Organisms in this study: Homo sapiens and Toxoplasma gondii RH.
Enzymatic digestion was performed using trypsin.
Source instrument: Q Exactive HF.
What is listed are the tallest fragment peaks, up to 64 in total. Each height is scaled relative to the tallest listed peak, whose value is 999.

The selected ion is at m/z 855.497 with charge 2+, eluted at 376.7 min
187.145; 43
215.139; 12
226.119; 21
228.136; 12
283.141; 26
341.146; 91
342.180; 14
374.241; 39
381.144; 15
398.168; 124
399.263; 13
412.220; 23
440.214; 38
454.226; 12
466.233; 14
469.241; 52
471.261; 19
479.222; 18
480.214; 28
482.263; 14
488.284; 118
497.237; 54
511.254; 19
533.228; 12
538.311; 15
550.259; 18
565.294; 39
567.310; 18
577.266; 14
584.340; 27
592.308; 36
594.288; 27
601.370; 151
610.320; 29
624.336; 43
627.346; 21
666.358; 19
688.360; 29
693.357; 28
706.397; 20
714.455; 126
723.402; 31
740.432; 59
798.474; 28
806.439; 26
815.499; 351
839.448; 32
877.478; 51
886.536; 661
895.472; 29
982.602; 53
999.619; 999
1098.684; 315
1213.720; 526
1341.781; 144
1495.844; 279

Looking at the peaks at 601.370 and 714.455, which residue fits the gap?
The step is 113.085; leucine or isoleucine (L/I) has residue mass 113.084 and matches it.

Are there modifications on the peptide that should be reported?
No, none.

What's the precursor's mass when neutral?
In daltons, 1708.979, from (m/z − 1.00728) × 2.

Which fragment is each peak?
y3 +NLK	374.241
y4 +N	488.284
y5 +L	601.370
y6 +L	714.455
y7 +T	815.499
y8 +A	886.536
y9 +L	999.619
y10 +V	1098.684
y11 +D	1213.720
y12 +Q	1341.781
y14 +GP	1495.844
b2 +TI	215.139
b9	895.472
y4-NH3	471.261
y5-NH3	584.340
y7-NH3	798.474
y9-NH3	982.602
b6-H2O	594.288
b7-H2O	693.357
b8-H2O	806.439
b9-H2O	877.478
a2	187.145
PQ internal	226.119
LN internal	228.136
GPQ internal	283.141
PQD internal	341.146
LNN internal	342.180
GPQD internal	398.168
LATL internal	399.263
PQDV internal	440.214
PQDVLA internal	624.336

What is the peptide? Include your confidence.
{"TIGPQDVLATLLNNLK": 0.99}